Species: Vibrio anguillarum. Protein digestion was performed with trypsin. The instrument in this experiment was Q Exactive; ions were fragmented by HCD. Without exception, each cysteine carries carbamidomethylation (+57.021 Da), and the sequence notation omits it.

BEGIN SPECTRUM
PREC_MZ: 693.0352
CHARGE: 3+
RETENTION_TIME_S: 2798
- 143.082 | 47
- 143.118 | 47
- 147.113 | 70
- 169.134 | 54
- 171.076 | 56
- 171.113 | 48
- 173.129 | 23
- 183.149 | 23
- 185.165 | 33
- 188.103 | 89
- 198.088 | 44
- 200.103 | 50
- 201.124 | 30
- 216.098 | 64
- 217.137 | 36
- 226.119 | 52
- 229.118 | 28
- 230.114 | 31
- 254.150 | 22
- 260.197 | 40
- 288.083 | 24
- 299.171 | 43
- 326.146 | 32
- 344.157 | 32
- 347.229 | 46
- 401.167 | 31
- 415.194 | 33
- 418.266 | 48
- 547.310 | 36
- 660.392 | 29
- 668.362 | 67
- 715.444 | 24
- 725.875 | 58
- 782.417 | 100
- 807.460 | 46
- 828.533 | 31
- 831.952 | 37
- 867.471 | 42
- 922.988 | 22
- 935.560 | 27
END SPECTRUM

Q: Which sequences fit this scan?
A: NTQAVLDGDLDKFIEASLK - 0.99

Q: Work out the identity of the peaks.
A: internal AV-CO at 143.118 | y(1) at 147.113 | internal AV at 171.113 | a(2) at 188.103 | b(2)-H2O at 198.088 | internal QA at 200.103 | y(4)-NH3²⁺ at 201.124 | b(2) at 216.098 | internal LD at 229.118 | internal TQ at 230.114 | y(2) at 260.197 | internal DGD at 288.083 | internal QAV at 299.171 | b(3)-H2O at 326.146 | b(3) at 344.157 | y(3) at 347.229 | internal LDGD at 401.167 | b(4) at 415.194 | y(4) at 418.266 | y(5) at 547.310 | y(6) at 660.392 | y(12)²⁺ at 668.362 | y(13)²⁺ at 725.875 | y(14)²⁺ at 782.417 | y(7) at 807.460 | y(15)²⁺ at 831.952 | y(16)²⁺ at 867.471 | y(17)-NH3²⁺ at 922.988 | y(8) at 935.560

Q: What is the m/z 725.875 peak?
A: Ion y(13)²⁺ is the peak at m/z 725.875: the last 13 residues (DGDLDKFIEASLK), charge 2+.

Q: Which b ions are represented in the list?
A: b2, b3 and b4.

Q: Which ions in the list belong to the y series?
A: y1, y2, y3, y4, y5, y6, y7, y8, y12, y13, y14, y15 and y16.